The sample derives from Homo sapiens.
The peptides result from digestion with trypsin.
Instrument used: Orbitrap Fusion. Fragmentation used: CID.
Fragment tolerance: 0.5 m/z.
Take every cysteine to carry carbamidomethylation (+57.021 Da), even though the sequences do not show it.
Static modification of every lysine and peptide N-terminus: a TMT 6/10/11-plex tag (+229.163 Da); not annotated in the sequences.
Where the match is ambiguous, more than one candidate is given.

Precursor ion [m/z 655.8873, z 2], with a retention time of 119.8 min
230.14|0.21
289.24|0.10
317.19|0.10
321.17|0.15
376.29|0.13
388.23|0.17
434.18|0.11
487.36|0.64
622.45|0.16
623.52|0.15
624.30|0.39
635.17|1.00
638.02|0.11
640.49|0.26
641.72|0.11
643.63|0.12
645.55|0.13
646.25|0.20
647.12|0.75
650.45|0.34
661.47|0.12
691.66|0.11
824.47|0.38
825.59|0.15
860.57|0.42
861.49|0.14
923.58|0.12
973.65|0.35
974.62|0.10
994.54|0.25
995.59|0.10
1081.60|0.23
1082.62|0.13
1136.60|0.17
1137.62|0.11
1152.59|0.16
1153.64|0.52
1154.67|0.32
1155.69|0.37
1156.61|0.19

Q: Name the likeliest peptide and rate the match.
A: SAVYPLLYR
How sure: 99%

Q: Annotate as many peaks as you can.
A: a1 289.24 | b1 317.19 | y2-NH3 321.17 | b2 388.23 | y3-NH3 434.18 | b3 487.36 | a4 622.45 | prec-H2O^2 647.12 | b4 650.45 | y5 661.47 | y6 824.47 | y6+i 825.59 | b6 860.57 | b6+i 861.49 | y7 923.58 | b7 973.65 | b7+i 974.62 | y8 994.54 | y8+i 995.59 | b8 1136.60 | b8+i 1137.62

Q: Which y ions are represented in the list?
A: y5, y6, y7 and y8.

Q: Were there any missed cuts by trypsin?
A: Count: 0.

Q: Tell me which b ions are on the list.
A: b1, b2, b3, b4, b6, b7 and b8.

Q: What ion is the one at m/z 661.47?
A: The peak at m/z 661.47 belongs to y5, i.e. the last 5 residues (PLLYR), charge 1+.